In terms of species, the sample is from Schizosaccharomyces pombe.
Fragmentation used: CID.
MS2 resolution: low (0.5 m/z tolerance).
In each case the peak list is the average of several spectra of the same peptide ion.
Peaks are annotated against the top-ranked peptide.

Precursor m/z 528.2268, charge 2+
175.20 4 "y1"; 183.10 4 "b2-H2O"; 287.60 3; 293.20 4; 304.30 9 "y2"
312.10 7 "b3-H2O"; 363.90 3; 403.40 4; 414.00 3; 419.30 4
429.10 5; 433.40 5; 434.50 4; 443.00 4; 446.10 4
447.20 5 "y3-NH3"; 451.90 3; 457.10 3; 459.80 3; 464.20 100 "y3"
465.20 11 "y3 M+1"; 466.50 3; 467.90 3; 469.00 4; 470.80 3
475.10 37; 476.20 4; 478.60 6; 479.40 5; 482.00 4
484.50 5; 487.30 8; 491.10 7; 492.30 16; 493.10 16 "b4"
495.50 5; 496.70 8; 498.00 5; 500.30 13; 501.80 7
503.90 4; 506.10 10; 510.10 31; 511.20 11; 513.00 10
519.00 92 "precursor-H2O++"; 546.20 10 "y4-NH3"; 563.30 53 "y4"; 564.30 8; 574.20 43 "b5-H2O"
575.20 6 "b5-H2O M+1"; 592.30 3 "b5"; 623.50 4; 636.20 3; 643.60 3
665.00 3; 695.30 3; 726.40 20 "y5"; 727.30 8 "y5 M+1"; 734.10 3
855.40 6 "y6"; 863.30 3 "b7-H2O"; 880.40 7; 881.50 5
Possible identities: {"EAEYVC(+57.02)ER": 0.99}
Modifications: carbamidomethylation on C6
Elemental formula: C43H66N12O17S
Monoisotopic mass: 1054.4390 Da
Share of listed intensity explained: 57%
Bond coverage: 6 of 7
Organism: Schizosaccharomyces pombe